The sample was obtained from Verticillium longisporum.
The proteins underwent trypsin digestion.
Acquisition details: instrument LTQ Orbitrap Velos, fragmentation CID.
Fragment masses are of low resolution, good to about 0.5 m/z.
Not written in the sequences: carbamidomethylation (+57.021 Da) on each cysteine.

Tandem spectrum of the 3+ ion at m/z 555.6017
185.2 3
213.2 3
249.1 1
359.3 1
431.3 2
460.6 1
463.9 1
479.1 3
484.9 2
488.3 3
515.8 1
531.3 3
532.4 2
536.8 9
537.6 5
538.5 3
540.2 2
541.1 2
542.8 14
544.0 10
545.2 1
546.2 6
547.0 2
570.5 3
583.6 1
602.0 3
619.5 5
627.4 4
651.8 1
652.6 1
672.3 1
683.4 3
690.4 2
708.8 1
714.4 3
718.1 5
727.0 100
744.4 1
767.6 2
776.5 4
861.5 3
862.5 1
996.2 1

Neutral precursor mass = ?
Subtract 1.00728 from the m/z and multiply the result by 3: 1663.783 Da.

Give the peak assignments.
[(185.2, "a(2)"), (213.2, "b(2)"), (488.3, "y(8)^2"), (536.8, "y(9)-H2O^2"), (619.5, "y(10)^2"), (683.4, "y(11)^2"), (727.0, "y(12)^2"), (776.5, "y(13)^2")]

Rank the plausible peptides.
LVSQFDFTDDHVNK [almost certain]

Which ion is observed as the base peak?
m/z 727.0 corresponds to y(12)^2, i.e. the last 12 residues (SQFDFTDDHVNK), charge 2+.

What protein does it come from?
glucokinase (BN1708_000017, A0A0G4KC69), residues 10 to 23 (not unique: other genes encoding it, 3).